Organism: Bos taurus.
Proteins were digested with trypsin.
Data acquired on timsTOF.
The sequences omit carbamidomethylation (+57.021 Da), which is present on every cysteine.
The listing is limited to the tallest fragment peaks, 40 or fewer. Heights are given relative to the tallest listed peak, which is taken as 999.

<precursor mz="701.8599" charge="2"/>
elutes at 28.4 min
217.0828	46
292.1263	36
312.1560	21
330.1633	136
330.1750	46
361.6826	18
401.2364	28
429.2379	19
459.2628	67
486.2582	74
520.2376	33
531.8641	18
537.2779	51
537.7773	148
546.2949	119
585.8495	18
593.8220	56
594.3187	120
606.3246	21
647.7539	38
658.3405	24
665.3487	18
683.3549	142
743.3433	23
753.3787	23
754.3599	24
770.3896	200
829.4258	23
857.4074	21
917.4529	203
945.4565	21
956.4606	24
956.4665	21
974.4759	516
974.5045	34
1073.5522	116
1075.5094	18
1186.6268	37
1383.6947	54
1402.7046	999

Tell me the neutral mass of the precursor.
First m/z − 1.00728, then × 2: 1401.705 Da.

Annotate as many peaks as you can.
[(217.0828, "b2"), (292.1263, "int GFS"), (312.1560, "b3-H2O"), (330.1633, "b3"), (401.2364, "a4"), (429.2379, "b4"), (459.2628, "y5"), (486.2582, "b5"), (537.2779, "y11++"), (546.2949, "y6"), (593.8220, "y12++"), (658.3405, "y13++"), (665.3487, "y7-H2O"), (683.3549, "y7"), (753.3787, "y8-NH3"), (770.3896, "y8"), (857.4074, "b8"), (917.4529, "y9"), (956.4665, "y10-H2O"), (974.4759, "y10"), (1073.5522, "y11"), (1186.6268, "y12"), (1402.7046, "p")]

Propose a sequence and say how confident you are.
1. SEIVGFSHSGAVGR, probability 99%

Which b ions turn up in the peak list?
b2, b3, b4, b5 and b8.

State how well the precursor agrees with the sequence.
A theoretical m/z of 701.8573 puts the error at +3.7 ppm.